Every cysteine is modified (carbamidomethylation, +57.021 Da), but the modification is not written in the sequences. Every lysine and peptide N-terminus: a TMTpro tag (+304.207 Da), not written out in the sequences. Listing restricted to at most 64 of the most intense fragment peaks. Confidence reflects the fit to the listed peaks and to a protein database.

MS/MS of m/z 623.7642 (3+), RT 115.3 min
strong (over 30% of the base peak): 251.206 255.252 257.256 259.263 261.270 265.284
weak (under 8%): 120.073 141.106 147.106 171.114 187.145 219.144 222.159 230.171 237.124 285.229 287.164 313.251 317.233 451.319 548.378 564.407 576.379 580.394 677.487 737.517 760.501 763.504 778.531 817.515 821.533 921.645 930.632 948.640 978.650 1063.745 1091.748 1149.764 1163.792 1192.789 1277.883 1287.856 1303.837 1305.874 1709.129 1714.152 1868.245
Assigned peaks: 451.32 is y1; 564.41 is y2; 677.49 is y3; 778.53 is y4; 948.64 is y6; 737.52 is b1; 921.65 is b3; 978.65 is b4; 1091.75 is b5; 1192.79 is b6; 1305.87 is b7; 930.63 is y6-H2O; 1287.86 is b7-H2O; 1063.75 is a5; 1277.88 is a7
Plausible peptides: {"KALGITLIK": "fairly confident, 90%"}
Mass error: +3.4 ppm | Intensity explained: 8% | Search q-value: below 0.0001 | Neutral mass: 1868.271 Da | Stretches of unproven order: A2-L3

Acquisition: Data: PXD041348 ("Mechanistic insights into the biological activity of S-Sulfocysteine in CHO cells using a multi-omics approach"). Species of origin: Cricetulus griseus. Conditions of this sample: run type: fraction series; strain: CHO-K1 GS; material: cells; extract: tryptic peptides, high pH reversed-phase fraction; fraction: fraction 4. Proteolytic enzyme: trypsin. Measurements were performed with timsTOF Pro as the instrument.